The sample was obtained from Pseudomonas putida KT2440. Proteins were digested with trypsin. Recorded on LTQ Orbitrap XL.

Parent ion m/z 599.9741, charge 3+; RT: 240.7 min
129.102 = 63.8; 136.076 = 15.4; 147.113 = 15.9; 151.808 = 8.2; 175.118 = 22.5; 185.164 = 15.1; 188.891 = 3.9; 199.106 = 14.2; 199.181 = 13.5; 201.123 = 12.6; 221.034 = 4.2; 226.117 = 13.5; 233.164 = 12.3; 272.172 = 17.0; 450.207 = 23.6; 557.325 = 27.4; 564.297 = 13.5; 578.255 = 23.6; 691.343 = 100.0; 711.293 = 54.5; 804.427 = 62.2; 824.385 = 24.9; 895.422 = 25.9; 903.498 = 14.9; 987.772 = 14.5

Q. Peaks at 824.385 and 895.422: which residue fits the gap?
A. A residue mass of 71.037, that of alanine (A), matches the observed gap of 71.037.

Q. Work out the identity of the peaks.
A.
147.113  y1 +K
450.207  y4 +DGM
578.255  y5 +Q
691.343  y6 +I
804.427  y7 +I
903.498  y8 +V
199.106  b2 +PT
711.293  b6
824.385  b7 +L
895.422  b8 +A
129.102  y1-H2O
136.076  immonium Y

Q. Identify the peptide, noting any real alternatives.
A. PTYGYELAVIIQDGMK (prob. 0.99)

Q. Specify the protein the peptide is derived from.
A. Pyruvate dehydrogenase E1 component (aceE, Q88QZ5), residues 653 to 668.